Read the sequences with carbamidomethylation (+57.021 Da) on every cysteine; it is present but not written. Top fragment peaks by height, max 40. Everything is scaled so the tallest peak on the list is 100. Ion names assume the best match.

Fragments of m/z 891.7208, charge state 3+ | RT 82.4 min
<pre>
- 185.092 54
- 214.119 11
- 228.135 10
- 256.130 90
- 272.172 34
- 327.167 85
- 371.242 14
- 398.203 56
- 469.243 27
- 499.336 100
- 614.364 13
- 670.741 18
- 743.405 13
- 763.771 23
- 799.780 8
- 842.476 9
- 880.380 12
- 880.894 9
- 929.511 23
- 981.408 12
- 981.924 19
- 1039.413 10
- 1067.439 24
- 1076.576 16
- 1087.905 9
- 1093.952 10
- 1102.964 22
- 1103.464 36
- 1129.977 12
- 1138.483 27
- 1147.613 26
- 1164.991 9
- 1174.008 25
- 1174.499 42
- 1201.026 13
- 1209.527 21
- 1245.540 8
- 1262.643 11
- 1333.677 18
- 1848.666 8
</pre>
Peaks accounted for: 499.336 (y4); 614.364 (y5); 743.405 (y6); 842.476 (y7); 929.511 (y8); 1076.576 (y9); 1147.613 (y10); 1262.643 (y11); 1333.677 (y12); 214.119 (b3)
Top candidate: AAAAAAAGDS(+79.97)DSWDADAFSVEDPVRK
Conf.: 35%
Competing matches: AAAAAAAGDSDS(+79.97)WDADAFSVEDPVRK - 30%
Neutral mass: 2672.141 Da

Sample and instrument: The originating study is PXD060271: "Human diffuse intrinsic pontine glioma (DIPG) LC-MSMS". Taxon: Homo sapiens. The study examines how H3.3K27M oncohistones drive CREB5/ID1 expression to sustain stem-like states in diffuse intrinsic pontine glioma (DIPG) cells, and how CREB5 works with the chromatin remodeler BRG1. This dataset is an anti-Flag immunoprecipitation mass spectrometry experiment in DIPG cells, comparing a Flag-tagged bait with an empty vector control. Whole cell lysates pulled down with anti-Flag affinity gel; eluates run on SDS-PAGE, Coomassie-stained, all bands excised and in-gel digested; LC-MS/MS on Q Exactive HF; proteins searched against human UniProt at 1% FDR. Sample conditions: material: cells; extract: anti-Flag immunoprecipitation. Digestion enzyme: trypsin. Note that the data were acquired on Q Exactive HF with HCD fragmentation.